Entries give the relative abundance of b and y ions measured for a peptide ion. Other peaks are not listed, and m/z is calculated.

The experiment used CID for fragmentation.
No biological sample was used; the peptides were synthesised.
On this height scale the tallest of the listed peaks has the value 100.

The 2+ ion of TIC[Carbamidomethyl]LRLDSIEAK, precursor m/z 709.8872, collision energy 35
(215.139) 1 = b2
(218.150) 16 = y2
(331.671) 1 = y6^2+
(347.193) 5 = y3
(375.170) 2 = b3
(379.223) 1 = b6^2+
(388.213) 1 = y7^2+
(460.277) 3 = y4
(466.264) 1 = y8^2+
(480.253) 14 = b8^2+
(488.254) 1 = b4
(522.806) 4 = y9^2+
(547.309) 38 = y5
(601.316) 3 = b10^2+
(602.821) 17 = y10^2+
(636.834) 4 = b11^2+
(644.355) 12 = b5
(659.363) 6 = y11^2+
(662.336) 4 = y6
(757.439) 6 = b6
(775.420) 6 = y7
(872.466) 63 = b7
(931.521) 3 = y8
(959.498) 12 = b8
(1044.605) 11 = y9
(1072.582) 26 = b9
(1201.625) 100 = b10
(1204.635) 11 = y10
(1272.662) 37 = b11
(1317.719) 1 = y11

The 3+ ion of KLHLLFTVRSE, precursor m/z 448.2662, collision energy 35
(148.060) 3 = y1
(190.126) 1 = b3^2+
(235.092) 3 = y2
(242.186) 2 = b2
(245.635) 3 = y4^2+
(246.668) 6 = b4^2+
(296.158) 13 = y5^2+
(303.210) 77 = b5^2+
(369.693) 43 = y6^2+
(376.745) 68 = b6^2+
(379.245) 17 = b3
(391.194) 22 = y3
(426.235) 4 = y7^2+
(427.268) 31 = b7^2+
(476.803) 7 = b8^2+
(482.777) 2 = y8^2+
(490.262) 60 = y4
(492.329) 33 = b4
(551.306) 11 = y9^2+
(554.853) 6 = b9^2+
(591.310) 100 = y5
(598.369) 15 = b10^2+
(605.413) 32 = b5
(607.848) 7 = y10^2+
(738.378) 89 = y6
(752.482) 10 = b6
(851.462) 4 = y7
(853.529) 2 = b7
(952.598) 1 = b8
(964.546) 1 = y8

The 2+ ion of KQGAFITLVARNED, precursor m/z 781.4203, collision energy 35
(257.161) 9 = b2
(263.087) 1 = y2
(314.182) 3 = b3
(377.130) 3 = y3
(385.219) 5 = b4
(430.255) 1 = b8^2+
(459.238) 1 = y8^2+
(515.308) 6 = b10^2+
(532.288) 9 = b5
(533.231) 22 = y4
(589.314) 2 = y10^2+
(593.359) 12 = b11^2+
(604.269) 61 = y5
(645.372) 30 = b6
(650.380) 21 = b12^2+
(653.344) 3 = y12^2+
(703.337) 51 = y6
(714.902) 77 = b13^2+
(717.373) 15 = y13^2+
(746.420) 14 = b7
(816.421) 37 = y7
(859.504) 17 = b8
(917.469) 100 = y8
(958.572) 26 = b9
(1029.609) 14 = b10
(1030.553) 60 = y9
(1177.621) 50 = y10
(1185.710) 5 = b11
(1248.658) 10 = y11
(1299.753) 2 = b12
(1305.680) 70 = y12
(1433.738) 28 = y13

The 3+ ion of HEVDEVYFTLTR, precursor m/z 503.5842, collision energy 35
(175.119) 5 = y1
(195.129) 1 = y3^2+
(241.106) 1 = b4^2+
(267.109) 1 = b2
(276.167) 18 = y2
(305.627) 2 = b5^2+
(319.187) 30 = y5^2+
(355.161) 16 = b6^2+
(366.177) 1 = b3
(389.251) 28 = y3
(400.719) 57 = y6^2+
(436.693) 72 = b7^2+
(450.253) 5 = y7^2+
(481.204) 5 = b4
(490.298) 47 = y4
(510.227) 13 = b8^2+
(514.774) 1 = y8^2+
(560.751) 51 = b9^2+
(572.288) 1 = y9^2+
(610.247) 43 = b5
(617.293) 24 = b10^2+
(621.822) 2 = y10^2+
(637.367) 60 = y5
(667.817) 11 = b11^2+
(686.343) 1 = y11^2+
(709.315) 100 = b6
(800.430) 20 = y6
(872.378) 40 = b7
(899.499) 1 = y7
(1019.447) 3 = b8
(1028.541) 1 = y8
(1120.495) 1 = b9
(1233.579) 1 = b10

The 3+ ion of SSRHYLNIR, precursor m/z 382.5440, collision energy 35
(166.090) 1 = b3^2+
(175.071) 8 = b2
(175.119) 8 = y1
(201.627) 1 = y3^2+
(234.619) 18 = b4^2+
(258.169) 1 = y4^2+
(288.203) 15 = y2
(316.151) 40 = b5^2+
(331.172) 9 = b3
(339.700) 28 = y5^2+
(372.693) 49 = b6^2+
(402.246) 100 = y3
(408.230) 6 = y6^2+
(429.714) 13 = b7^2+
(468.231) 61 = b4
(486.257) 7 = b8^2+
(486.280) 7 = y7^2+
(515.330) 63 = y4
(529.796) 11 = y8^2+
(631.295) 15 = b5
(678.393) 15 = y5
(744.379) 1 = b6
(815.452) 1 = y6

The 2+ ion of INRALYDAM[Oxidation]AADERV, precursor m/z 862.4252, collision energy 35
(274.187) 7 = y2
(384.235) 2 = b3
(403.230) 77 = y3
(404.187) 9 = y7^2+
(455.272) 2 = b4
(459.246) 1 = b8^2+
(497.219) 1 = y9^2+
(518.257) 2 = y4
(568.282) 2 = b10^2+
(568.357) 2 = b5
(578.751) 1 = y10^2+
(589.294) 2 = y5
(635.293) 1 = y11^2+
(660.331) 4 = y6
(661.314) 1 = b12^2+
(725.835) 2 = b13^2+
(731.420) 5 = b6
(748.862) 4 = y13^2+
(803.886) 15 = b14^2+
(805.883) 2 = y14^2+
(807.367) 2 = y7
(846.447) 100 = b7
(878.404) 45 = y8
(917.484) 4 = b8
(993.431) 4 = y9
(1064.519) 2 = b9
(1135.556) 2 = b10
(1156.494) 4 = y10
(1206.594) 4 = b11
(1269.578) 2 = y11
(1321.620) 77 = b12
(1340.615) 5 = y12
(1450.663) 5 = b13
(1496.716) 1 = y13

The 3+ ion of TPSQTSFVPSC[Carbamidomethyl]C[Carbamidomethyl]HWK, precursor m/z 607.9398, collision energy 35
(199.108) 6 = b2
(286.140) 1 = b3
(315.644) 1 = y4^2+
(333.192) 7 = y2
(395.660) 2 = y5^2+
(414.198) 6 = b4
(439.176) 1 = y6^2+
(470.251) 2 = y3
(487.702) 100 = y7^2+
(515.246) 4 = b5
(537.236) 8 = y8^2+
(602.278) 23 = b6
(610.771) 1 = y9^2+
(630.282) 4 = y4
(654.287) 10 = y10^2+
(704.810) 28 = y11^2+
(745.314) 9 = b13^2+
(749.346) 29 = b7
(768.840) 7 = y12^2+
(790.312) 7 = y5
(812.356) 47 = y13^2+
(838.353) 3 = b14^2+
(848.415) 25 = b8
(860.882) 4 = y14^2+
(877.344) 8 = y6
(945.468) 1 = b9
(974.397) 65 = y7
(1032.500) 1 = b10
(1073.466) 1 = y8
(1192.530) 1 = b11
(1220.534) 1 = y9
(1307.566) 1 = y10
(1352.561) 1 = b12

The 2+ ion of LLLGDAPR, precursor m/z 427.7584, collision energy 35
(175.119) 1 = y1
(227.175) 44 = b2
(258.132) 1 = y5^2+
(272.172) 2 = y2
(314.674) 12 = y6^2+
(340.259) 14 = b3
(343.209) 5 = y3
(371.216) 3 = y7^2+
(397.281) 3 = b4
(458.236) 5 = y4
(512.308) 6 = b5
(515.257) 33 = y5
(583.345) 4 = b6
(628.341) 100 = y6
(680.398) 1 = b7
(741.425) 2 = y7